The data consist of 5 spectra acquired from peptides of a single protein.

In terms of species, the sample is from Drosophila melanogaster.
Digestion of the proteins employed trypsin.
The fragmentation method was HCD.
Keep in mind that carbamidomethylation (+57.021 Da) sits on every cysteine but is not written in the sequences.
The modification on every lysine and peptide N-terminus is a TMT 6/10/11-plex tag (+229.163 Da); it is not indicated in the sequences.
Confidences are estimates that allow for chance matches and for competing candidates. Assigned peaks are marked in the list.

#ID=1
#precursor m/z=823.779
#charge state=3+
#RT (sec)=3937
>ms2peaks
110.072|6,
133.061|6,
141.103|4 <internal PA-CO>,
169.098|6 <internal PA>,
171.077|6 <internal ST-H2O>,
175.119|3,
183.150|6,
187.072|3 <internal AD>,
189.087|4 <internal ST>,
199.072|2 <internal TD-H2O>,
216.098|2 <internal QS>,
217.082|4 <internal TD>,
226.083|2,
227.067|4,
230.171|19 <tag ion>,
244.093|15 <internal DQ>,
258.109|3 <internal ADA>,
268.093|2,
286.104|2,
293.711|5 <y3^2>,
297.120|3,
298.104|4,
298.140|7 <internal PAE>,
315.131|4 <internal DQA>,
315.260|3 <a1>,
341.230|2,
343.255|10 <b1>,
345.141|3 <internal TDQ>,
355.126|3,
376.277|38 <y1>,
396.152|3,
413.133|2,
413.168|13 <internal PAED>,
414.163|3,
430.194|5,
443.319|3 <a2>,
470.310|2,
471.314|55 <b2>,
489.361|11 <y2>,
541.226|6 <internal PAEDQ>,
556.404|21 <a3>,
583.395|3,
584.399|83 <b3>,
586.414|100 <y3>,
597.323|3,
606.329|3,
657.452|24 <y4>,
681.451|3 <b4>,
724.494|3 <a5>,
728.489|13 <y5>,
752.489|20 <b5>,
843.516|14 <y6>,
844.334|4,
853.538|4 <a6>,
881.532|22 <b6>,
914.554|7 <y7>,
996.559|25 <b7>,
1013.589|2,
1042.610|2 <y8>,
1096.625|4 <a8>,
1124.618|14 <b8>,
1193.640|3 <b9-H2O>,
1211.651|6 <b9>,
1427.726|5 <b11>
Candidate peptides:
1. LQIPAEDQSTDQADAAPIK	99%

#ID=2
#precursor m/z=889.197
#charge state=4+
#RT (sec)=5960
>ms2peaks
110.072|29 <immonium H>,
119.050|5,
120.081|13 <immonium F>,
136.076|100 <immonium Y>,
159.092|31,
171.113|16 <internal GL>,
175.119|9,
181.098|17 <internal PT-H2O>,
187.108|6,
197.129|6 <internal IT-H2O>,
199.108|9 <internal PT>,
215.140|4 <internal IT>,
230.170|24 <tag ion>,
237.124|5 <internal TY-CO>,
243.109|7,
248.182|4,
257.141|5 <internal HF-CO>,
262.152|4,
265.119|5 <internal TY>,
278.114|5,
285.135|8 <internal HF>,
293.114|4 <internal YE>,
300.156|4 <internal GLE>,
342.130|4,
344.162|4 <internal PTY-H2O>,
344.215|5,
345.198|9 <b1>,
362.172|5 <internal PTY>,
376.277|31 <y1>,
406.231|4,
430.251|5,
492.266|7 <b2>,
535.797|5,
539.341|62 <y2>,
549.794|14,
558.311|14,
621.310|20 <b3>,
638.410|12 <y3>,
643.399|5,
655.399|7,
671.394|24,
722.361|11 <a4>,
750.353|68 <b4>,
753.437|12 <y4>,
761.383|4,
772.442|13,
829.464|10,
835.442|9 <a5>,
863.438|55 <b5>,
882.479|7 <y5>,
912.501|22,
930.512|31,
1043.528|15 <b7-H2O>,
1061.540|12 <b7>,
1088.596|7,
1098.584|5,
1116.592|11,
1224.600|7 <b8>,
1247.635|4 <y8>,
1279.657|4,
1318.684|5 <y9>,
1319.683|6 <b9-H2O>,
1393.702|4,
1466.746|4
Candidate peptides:
1. DFEELPTYITDGLEVHFATTYEDVYK	99%

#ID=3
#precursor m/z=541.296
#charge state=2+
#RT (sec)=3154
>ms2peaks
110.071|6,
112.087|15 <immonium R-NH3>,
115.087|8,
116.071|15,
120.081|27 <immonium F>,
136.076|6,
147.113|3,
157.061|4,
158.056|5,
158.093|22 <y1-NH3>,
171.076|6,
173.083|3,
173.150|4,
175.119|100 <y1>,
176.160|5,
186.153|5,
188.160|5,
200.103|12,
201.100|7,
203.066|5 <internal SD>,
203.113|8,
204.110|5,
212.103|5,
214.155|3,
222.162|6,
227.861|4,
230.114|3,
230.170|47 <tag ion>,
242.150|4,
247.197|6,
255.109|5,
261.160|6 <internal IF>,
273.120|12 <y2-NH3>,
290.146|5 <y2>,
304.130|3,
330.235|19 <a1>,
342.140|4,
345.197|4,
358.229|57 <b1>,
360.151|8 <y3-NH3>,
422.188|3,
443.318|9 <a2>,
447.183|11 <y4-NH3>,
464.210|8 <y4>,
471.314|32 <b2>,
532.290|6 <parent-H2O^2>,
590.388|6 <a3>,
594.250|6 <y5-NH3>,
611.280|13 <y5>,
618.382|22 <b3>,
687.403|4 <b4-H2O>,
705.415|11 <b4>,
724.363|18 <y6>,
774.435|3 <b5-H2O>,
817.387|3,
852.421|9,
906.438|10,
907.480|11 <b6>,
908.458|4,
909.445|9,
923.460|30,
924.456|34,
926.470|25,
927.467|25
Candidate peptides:
1. QIFSSDR	99%

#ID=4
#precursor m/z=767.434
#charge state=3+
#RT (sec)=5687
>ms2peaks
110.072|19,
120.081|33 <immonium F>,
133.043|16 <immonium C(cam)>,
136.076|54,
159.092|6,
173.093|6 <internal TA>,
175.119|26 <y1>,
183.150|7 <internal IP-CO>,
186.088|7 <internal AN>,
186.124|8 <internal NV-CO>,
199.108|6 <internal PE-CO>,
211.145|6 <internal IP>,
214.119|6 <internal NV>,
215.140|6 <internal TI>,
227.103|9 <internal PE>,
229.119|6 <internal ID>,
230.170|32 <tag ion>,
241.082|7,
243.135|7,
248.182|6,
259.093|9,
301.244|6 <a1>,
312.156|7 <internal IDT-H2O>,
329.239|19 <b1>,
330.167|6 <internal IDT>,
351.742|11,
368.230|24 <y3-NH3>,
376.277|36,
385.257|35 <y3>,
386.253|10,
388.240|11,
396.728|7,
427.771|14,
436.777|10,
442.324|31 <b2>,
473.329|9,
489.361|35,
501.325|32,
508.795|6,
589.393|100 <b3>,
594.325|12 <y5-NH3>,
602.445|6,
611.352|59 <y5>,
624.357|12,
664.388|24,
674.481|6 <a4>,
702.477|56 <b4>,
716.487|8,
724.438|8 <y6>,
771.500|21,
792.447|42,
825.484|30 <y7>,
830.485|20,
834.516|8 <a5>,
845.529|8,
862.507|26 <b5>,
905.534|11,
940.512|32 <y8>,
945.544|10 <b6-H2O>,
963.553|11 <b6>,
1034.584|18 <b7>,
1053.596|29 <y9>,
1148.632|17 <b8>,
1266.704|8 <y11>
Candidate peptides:
1. VLFICTANVIDTIPEPLR	99%

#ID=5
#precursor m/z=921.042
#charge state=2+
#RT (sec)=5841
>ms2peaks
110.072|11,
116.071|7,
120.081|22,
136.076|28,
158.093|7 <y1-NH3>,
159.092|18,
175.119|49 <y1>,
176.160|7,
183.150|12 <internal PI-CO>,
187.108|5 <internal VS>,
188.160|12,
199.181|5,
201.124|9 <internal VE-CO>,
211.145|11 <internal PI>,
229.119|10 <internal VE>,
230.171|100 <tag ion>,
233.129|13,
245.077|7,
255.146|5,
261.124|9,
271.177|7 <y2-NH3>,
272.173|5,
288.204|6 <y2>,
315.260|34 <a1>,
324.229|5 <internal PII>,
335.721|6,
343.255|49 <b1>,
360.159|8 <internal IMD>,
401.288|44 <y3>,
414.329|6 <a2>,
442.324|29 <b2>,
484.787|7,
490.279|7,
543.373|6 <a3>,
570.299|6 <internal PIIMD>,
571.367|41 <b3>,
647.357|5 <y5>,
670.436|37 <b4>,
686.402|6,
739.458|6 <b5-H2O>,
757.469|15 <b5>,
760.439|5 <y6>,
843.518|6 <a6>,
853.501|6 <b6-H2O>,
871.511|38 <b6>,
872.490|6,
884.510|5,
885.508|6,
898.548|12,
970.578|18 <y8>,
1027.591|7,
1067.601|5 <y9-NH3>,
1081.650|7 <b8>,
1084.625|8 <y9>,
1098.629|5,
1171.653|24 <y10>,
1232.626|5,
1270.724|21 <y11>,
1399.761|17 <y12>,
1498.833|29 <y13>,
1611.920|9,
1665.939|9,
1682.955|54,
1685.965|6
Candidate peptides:
1. IVEVSNPIIMDLLR	99%

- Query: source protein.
  Lon protease homolog, mitochondrial (Lon, Q7KUT2).

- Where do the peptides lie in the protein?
  IVEVSNPIIMDLLR (111-124), LQIPAEDQSTDQADAAPIK (213-231), VLFICTANVIDTIPEPLR (674-691), QIFSSDR (790-796), DFEELPTYITDGLEVHFATTYEDVYK (962-987).

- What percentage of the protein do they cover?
  The peptides include 84 of the 1024 residues of the protein (8%).